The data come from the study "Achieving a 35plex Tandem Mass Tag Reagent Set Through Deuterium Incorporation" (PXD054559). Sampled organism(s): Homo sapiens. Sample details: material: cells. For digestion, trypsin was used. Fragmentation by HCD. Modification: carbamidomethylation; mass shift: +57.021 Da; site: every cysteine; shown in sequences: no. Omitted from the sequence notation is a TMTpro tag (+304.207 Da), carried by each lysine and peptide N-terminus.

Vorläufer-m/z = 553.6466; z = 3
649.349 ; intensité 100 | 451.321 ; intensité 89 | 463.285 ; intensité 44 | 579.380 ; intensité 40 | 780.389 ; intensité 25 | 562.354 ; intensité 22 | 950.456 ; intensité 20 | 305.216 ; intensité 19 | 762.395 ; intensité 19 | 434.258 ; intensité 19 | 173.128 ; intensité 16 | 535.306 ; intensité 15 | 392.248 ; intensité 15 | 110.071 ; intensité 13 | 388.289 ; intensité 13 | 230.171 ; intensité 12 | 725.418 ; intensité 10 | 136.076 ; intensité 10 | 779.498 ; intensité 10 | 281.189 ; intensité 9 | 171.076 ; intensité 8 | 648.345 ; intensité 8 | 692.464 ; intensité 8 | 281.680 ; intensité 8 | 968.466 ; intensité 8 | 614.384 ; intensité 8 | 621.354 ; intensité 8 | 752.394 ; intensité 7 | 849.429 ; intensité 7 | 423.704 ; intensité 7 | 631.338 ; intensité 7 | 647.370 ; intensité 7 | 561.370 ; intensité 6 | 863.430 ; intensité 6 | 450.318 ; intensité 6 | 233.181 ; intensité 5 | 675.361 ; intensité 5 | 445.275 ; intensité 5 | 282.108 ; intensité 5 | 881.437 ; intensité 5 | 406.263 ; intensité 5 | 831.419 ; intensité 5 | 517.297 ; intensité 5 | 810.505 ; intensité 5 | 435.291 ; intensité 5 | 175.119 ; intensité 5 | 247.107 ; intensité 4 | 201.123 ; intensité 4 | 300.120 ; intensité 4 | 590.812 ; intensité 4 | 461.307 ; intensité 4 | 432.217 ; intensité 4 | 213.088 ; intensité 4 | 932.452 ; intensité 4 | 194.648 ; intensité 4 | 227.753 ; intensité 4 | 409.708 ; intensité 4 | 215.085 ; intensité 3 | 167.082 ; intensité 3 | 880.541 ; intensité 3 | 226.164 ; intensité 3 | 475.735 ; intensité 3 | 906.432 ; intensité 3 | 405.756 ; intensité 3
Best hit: SAPSDSLT[-18.0106]YK - probable, 85%
Mods: dehydration on T8; Elemental formula: C62[13C]14H121N13[15N]4O23; Precursor error: +0.4 ppm; Bonds covered: 7 of 9; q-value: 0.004; From protein: Rab3 GTPase-activating protein catalytic subunit (RAB3GAP1, Q15042); Species: Homo sapiens
Peak assignments:
649.349 ; intensité 100 [unassigned] | 451.321 ; intensité 89 [y1] | 463.285 ; intensité 44 [b2] | 579.380 ; intensité 40 [unassigned] | 780.389 ; intensité 25 [unassigned] | 562.354 ; intensité 22 [unassigned] | 950.456 ; intensité 20 [unassigned] | 305.216 ; intensité 19 [tag ion] | 762.395 ; intensité 19 [b5] | 434.258 ; intensité 19 [unassigned] | 173.128 ; intensité 16 [unassigned] | 535.306 ; intensité 15 [unassigned] | 392.248 ; intensité 15 [b1] | 110.071 ; intensité 13 [unassigned] | 388.289 ; intensité 13 [unassigned] | 230.171 ; intensité 12 [unassigned] | 725.418 ; intensité 10 [unassigned] | 136.076 ; intensité 10 [Y immonium] | 779.498 ; intensité 10 [unassigned] | 281.189 ; intensité 9 [unassigned] | 171.076 ; intensité 8 [unassigned] | 648.345 ; intensité 8 [unassigned] | 692.464 ; intensité 8 [unassigned] | 281.680 ; intensité 8 [unassigned] | 968.466 ; intensité 8 [unassigned] | 614.384 ; intensité 8 [y2] | 621.354 ; intensité 8 [unassigned] | 752.394 ; intensité 7 [unassigned] | 849.429 ; intensité 7 [b6] | 423.704 ; intensité 7 [unassigned] | 631.338 ; intensité 7 [unassigned] | 647.370 ; intensité 7 [b4] | 561.370 ; intensité 6 [unassigned] | 863.430 ; intensité 6 [unassigned] | 450.318 ; intensité 6 [unassigned] | 233.181 ; intensité 5 [unassigned] | 675.361 ; intensité 5 [unassigned] | 445.275 ; intensité 5 [b2-H2O] | 282.108 ; intensité 5 [int(PSD-H2O)] | 881.437 ; intensité 5 [unassigned] | 406.263 ; intensité 5 [unassigned] | 831.419 ; intensité 5 [b6-H2O] | 517.297 ; intensité 5 [unassigned] | 810.505 ; intensité 5 [y4] | 435.291 ; intensité 5 [a2] | 175.119 ; intensité 5 [unassigned] | 247.107 ; intensité 4 [unassigned] | 201.123 ; intensité 4 [unassigned] | 300.120 ; intensité 4 [int(PSD)] | 590.812 ; intensité 4 [unassigned] | 461.307 ; intensité 4 [unassigned] | 432.217 ; intensité 4 [unassigned] | 213.088 ; intensité 4 [unassigned] | 932.452 ; intensité 4 [unassigned] | 194.648 ; intensité 4 [unassigned] | 227.753 ; intensité 4 [unassigned] | 409.708 ; intensité 4 [unassigned] | 215.085 ; intensité 3 [unassigned] | 167.082 ; intensité 3 [unassigned] | 880.541 ; intensité 3 [unassigned] | 226.164 ; intensité 3 [y1²⁺] | 475.735 ; intensité 3 [unassigned] | 906.432 ; intensité 3 [unassigned] | 405.756 ; intensité 3 [y4²⁺]